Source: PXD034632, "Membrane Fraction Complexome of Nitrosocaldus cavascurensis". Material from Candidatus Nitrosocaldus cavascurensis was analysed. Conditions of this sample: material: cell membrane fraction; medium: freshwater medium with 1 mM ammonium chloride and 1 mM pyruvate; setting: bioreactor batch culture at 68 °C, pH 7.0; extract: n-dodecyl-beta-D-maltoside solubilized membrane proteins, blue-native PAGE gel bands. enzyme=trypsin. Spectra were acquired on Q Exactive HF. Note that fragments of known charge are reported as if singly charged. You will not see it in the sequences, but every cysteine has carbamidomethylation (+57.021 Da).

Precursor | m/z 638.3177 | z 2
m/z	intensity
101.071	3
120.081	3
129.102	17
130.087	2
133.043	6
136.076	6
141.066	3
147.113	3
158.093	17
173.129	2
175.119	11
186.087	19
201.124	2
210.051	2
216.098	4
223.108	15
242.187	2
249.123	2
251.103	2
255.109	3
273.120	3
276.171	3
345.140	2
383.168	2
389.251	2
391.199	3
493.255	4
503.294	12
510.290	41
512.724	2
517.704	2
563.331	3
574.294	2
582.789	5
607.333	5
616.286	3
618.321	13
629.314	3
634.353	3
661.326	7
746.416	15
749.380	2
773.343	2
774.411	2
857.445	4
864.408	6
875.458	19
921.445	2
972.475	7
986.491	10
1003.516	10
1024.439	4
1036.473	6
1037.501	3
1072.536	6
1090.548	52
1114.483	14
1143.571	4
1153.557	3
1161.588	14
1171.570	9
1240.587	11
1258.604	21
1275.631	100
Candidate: NASQEKDNTIR
Match confidence: 0.99
PTMs: none
Elemental formula: C50H86N18O21
Monoisotopic mass: 1274.6215 Da
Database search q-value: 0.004
Taxon: Candidatus Nitrosocaldus
Observed mass: 1274.621 Da
Termini: one end was not made by the enzyme
Order not shown by the fragments: T9-I10
Fragment annotation: 101.07 is immonium Q, 158.09 is a2, 175.12 is y1, 186.09 is b2, 255.11 is b3-H2O, 273.12 is b3, 345.14 is internal-SQE, 383.17 is b4-H2O, 389.25 is y3, 493.26 is y8-H2O²⁺, 503.29 is y4, 618.32 is y5, 629.31 is prec-H2O²⁺, 746.42 is y6, 773.34 is b7, 857.45 is y7-H2O, 875.46 is y7, 986.49 is y8-NH3, 1003.52 is y8, 1072.54 is y9-H2O, 1090.55 is y9, 1143.57 is y10-H2O, 1161.59 is y10, 1275.63 is prec